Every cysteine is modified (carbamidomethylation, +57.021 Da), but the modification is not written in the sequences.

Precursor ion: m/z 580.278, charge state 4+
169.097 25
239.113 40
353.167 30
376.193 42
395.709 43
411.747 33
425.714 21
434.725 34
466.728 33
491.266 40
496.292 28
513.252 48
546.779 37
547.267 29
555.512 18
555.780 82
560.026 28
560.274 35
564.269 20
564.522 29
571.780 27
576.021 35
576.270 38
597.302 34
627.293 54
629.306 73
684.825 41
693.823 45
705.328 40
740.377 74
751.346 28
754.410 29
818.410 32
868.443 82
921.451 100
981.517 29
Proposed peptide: KKM[+15.9949]EGDLNEM[+15.9949]EIQLNHSNR
Estimated confidence: confident, 99%
Other contenders: n/a
Monoisotopic mass: 2317.0791 Da; Backbone bonds with an ion: 11 of 18; Precursor neutral mass: 2317.083 Da
Ions assigned: 555.78: y9²⁺ | 868.44: y7 | 740.38: y6 | 629.31: y10²⁺ | 627.29: y5 | 513.25: y4 | 693.82: y11²⁺ | 376.19: y3 | 684.83: y11-H2O²⁺ | 705.33: b6 | 491.27: y8²⁺ | 576.27: precursor-NH3⁴⁺ isotope | 546.78: y9-H2O²⁺ | 576.02: precursor-NH3⁴⁺ | 597.30: y10-CH4SO²⁺ | 434.73: y7²⁺ | 466.73: b8²⁺ | 818.41: b7 | 353.17: b6²⁺ | 754.41: b7-CH4SO | 981.52: y8 | 547.27: y9-NH3²⁺ | 425.71: y7-H2O²⁺

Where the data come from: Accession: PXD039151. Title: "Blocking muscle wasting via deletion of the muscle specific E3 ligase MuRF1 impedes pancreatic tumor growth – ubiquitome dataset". organism=Mus musculus. Recorded for this sample: material: tibialis anterior muscle (pooled); extract: diGly (K-ε-GG) ubiquitin remnant peptide enrichment. Enzyme used for proteolysis: trypsin. Data were collected with HCD fragmentation on Orbitrap Fusion Lumos.